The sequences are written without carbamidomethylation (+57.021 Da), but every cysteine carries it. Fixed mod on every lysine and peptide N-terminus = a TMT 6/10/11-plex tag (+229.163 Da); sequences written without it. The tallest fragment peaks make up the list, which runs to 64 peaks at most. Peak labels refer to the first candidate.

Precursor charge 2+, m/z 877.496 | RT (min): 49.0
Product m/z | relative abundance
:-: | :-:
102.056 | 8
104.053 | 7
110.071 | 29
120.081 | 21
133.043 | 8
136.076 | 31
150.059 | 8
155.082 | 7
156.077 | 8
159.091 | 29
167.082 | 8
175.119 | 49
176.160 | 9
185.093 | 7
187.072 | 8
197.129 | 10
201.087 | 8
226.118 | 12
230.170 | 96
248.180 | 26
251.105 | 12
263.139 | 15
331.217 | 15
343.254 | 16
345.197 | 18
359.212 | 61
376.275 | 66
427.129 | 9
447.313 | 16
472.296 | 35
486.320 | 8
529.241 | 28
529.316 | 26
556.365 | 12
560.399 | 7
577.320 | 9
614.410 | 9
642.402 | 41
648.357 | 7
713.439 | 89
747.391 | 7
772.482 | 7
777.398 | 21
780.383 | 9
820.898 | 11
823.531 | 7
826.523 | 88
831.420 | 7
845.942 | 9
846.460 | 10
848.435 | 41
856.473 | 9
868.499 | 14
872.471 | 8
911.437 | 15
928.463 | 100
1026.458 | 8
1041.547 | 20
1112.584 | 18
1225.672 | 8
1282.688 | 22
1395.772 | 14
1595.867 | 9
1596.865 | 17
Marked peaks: y1 +R (175.12); y9 (928.46); y10 +L (1041.55); y11 +A (1112.58); y12 +L (1225.67); y13 +G (1282.69); y14 +L (1395.77); b1 +E (359.21); b2 +L (472.30); b3 +G (529.32); b4 +L (642.40); b5 +A (713.44); b6 +L (826.52); y9-17 (911.44); a1 (331.22); a4 (614.41); immonium E (102.06); immonium W (159.09); whole tag (230.17)
Best candidate: ELGLALPPTGWGSAR
Match probability: 0.99
Could also be: -
PTMs: only the fixed ones
Formula: C77[13C]4H129N20[15N]O22
Explained intensity: 55%
Backbone bonds with an ion: 7 of 14
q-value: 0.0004
Protein: Adenylosuccinate lyase (DQK91_02565, A0A6P1ZM09)
Measured neutral mass: 1752.977 Da

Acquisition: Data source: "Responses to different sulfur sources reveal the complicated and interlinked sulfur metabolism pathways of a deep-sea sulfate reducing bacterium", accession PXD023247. The sample derives from Oceanidesulfovibrio marinus. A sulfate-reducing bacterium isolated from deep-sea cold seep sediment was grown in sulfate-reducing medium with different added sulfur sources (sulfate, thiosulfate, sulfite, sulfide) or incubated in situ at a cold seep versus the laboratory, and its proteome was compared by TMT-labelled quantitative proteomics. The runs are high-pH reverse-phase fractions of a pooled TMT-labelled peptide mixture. Sample details: run type: fraction series; strain: CS1; material: cells. Cleavage enzyme: trypsin. Instrument: Q Exactive Plus; fragmentation: HCD.